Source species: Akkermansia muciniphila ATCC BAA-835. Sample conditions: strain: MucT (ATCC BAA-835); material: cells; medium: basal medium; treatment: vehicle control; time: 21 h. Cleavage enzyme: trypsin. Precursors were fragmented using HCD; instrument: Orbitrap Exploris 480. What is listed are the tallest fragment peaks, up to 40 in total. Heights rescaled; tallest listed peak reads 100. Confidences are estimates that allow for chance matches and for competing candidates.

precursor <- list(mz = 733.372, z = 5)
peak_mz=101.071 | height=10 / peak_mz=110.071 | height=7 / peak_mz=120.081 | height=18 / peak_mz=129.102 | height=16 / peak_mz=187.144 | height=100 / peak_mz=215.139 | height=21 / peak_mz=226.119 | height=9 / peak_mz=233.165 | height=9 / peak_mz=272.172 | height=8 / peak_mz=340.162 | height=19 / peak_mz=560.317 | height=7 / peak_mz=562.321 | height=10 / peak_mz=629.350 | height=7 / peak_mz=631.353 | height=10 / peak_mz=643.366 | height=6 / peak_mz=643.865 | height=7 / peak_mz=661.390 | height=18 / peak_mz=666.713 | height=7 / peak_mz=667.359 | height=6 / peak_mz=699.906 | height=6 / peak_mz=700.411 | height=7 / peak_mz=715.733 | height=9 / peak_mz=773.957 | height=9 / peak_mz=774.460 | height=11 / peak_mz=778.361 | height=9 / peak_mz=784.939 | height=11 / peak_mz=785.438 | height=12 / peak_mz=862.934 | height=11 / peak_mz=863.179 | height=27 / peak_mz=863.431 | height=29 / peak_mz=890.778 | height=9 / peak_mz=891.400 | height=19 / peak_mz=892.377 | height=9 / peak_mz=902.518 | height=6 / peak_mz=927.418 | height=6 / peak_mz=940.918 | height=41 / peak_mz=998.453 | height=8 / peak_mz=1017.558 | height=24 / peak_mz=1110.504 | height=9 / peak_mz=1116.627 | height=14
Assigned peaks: 562.32 y5 | 661.39 y6 +V | 1017.56 y9 +DQI | 1116.63 y10 +V | 784.94 y14²⁺ | 215.14 b2 +TL | 998.45 b18²⁺ | 129.10 y1-H2O | 187.14 a2 | 226.12 internal-PQ | 340.16 internal-PQN | 101.07 imm(Q) | 110.07 imm(H) | 120.08 imm(F) | 785.44 y14²⁺ iso1
Proposed peptides:
  TLSSGRASYSMEPSHFEQVPQNLVDQIVSEKAK (90%)
Formula: C158H252N44O54S
Theoretical neutral mass: 3661.8046 Da
Bond coverage: 7 of 32
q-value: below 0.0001
Protein match: Elongation factor G (fusA, B2UMU2)
Residues: 683-715
Organism: Akkermansia muciniphila
Observed mass: 3661.824 Da